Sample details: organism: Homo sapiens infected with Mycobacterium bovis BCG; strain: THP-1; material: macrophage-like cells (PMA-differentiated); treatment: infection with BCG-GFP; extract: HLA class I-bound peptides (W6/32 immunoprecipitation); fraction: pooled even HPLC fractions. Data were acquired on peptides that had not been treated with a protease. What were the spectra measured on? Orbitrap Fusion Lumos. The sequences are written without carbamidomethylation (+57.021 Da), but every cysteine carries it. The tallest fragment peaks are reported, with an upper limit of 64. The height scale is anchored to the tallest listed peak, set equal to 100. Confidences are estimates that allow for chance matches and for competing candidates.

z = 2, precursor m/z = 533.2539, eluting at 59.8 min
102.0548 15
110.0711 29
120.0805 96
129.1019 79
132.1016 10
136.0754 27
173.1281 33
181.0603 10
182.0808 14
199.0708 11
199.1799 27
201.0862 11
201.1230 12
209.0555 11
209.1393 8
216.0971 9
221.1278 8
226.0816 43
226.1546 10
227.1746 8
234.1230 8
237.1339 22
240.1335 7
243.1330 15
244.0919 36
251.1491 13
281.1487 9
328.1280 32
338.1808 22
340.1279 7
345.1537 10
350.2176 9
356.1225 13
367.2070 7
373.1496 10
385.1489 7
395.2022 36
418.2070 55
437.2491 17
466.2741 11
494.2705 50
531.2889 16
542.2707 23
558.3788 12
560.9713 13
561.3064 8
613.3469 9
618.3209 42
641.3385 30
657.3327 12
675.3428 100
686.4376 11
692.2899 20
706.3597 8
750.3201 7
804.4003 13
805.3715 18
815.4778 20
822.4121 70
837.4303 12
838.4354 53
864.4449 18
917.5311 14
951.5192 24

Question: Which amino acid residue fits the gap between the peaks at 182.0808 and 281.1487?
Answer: Measured gap 99.0679 versus residue mass 99.0684: a match to valine (V).

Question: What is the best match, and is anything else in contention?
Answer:
* ENFGSIHVY (confidence 0.99)

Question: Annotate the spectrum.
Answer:
  675.3428 y6
  120.0805 F immonium
  822.4121 y7
  418.2070 y3
  226.0816 b2-H2O
  618.3209 y5
  395.2022 internal GSIH
  244.0919 b2
  173.1281 internal SI-CO
  110.0711 H immonium
  136.0754 Y immonium
  237.1339 internal HV
  338.1808 internal SIH
  437.2491 internal SIHV
  531.2889 y4
  102.0548 a1
  182.0808 y1
  804.4003 y7-H2O
  251.1491 internal IH
  657.3327 y6-H2O
  201.1230 internal SI
  373.1496 b3-H2O
  350.2176 internal IHV
  216.0971 a2
  281.1487 y2
  209.1393 internal HV-CO

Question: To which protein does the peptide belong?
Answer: Dihydroxyacetone phosphate acyltransferase (GNPAT, O15228, Homo sapiens), residues 319 to 327.